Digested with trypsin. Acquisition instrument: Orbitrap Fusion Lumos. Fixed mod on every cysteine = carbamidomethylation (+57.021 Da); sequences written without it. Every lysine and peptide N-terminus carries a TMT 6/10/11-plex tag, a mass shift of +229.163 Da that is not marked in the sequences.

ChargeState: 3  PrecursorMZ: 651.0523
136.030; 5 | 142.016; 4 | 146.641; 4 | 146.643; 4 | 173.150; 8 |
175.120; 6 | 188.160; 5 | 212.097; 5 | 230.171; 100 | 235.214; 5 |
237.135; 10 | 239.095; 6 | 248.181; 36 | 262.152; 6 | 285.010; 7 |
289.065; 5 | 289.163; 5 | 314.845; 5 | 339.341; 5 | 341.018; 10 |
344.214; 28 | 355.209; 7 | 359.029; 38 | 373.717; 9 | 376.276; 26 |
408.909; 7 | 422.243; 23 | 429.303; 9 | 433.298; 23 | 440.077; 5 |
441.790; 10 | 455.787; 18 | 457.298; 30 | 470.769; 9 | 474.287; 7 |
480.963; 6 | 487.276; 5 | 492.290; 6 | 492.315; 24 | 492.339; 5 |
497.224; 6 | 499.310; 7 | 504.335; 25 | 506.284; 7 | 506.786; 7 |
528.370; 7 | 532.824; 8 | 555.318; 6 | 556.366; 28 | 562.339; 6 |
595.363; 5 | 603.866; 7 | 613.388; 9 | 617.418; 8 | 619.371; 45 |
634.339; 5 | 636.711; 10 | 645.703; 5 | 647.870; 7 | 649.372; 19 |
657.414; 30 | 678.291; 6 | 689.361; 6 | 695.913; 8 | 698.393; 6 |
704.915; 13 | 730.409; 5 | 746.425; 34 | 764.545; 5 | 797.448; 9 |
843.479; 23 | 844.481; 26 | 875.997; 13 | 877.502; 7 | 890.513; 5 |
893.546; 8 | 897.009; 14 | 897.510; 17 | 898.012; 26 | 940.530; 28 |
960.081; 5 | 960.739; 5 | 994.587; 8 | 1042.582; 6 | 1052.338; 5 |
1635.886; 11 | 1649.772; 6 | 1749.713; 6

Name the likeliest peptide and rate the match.
NIVTPRTPPPSQ(+0.98)GK - 0.99

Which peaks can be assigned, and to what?
230.171 = tag ion | 746.425 = y5 | 457.298 = b2 | 657.414 = b4 | 940.530 = y7 | 344.214 = b1 | 556.366 = b3 | 376.276 = y1 | 422.243 = y6++ | 843.479 = y6 | 433.298 = y2 | 649.372 = y4 | 455.787 = b6++ | 470.769 = y7++ | 429.303 = a2 | 373.717 = y5++ | 893.546 = b6-NH3 | 994.587 = b7-NH3 | 355.209 = int TPR | 647.870 = y10++ | 528.370 = a3 | 562.339 = y3 | 698.393 = y11++

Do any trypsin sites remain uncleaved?
1, C-terminal to R6.

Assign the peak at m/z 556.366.
m/z 556.366 is b3: the first 3 residues (NIV), charge 1+.

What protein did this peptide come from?
Myelin basic protein (Mbp, P04370), residues 223 to 236.